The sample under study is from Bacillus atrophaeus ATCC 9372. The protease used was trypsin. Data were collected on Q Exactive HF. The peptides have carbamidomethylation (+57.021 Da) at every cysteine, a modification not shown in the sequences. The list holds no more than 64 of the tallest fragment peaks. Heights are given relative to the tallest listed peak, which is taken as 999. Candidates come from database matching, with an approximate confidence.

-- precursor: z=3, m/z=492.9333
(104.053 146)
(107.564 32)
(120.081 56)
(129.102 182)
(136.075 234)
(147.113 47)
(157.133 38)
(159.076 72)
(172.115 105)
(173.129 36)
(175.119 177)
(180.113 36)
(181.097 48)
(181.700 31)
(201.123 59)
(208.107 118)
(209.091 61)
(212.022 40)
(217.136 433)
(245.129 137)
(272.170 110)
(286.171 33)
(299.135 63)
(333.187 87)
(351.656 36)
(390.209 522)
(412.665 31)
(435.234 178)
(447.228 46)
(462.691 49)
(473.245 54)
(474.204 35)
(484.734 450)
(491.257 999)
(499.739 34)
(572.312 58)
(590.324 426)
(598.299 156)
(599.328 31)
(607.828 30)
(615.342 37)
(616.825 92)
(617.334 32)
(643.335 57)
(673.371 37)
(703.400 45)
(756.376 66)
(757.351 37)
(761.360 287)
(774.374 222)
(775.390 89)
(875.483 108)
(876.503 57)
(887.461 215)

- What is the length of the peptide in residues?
  The peptide has 14 residues.

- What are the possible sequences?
  MLNDKTAIVTGASR
Conf.: secure
Alternatives: none found

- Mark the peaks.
  y5 491.26 | y4 390.21 | a2 217.14 | y6 590.32 | b7 774.37 | b8 887.46 | b8-H2O^2 435.23 | y1 175.12 | imm(M) 104.05 | b2 245.13 | y9 875.48 | y12^2 616.83 | y3 333.19 | TG internal 159.08 | b7-H2O 756.38 | VT internal 201.12 | y6-H2O 572.31 | b13-NH3^2 643.34 | y5-H2O 473.25 | y7 703.40 | b7-NH3 757.35 | y13^2 673.37 | VT-CO internal 173.13 | b4 474.20 | b12-H2O^2 599.33 | y12-H2O^2 607.83

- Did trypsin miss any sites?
  1; cleavage was missed after K5.

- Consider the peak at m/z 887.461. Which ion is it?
  m/z 887.461 is assigned as b8, that is, the first 8 residues (MLNDKTAI), charge 1+.

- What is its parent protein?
  3-oxoacyl-[acyl-carrier-protein] reductase (BATR1942_05750, A0ABN3Z7Z1), residues 1 to 14.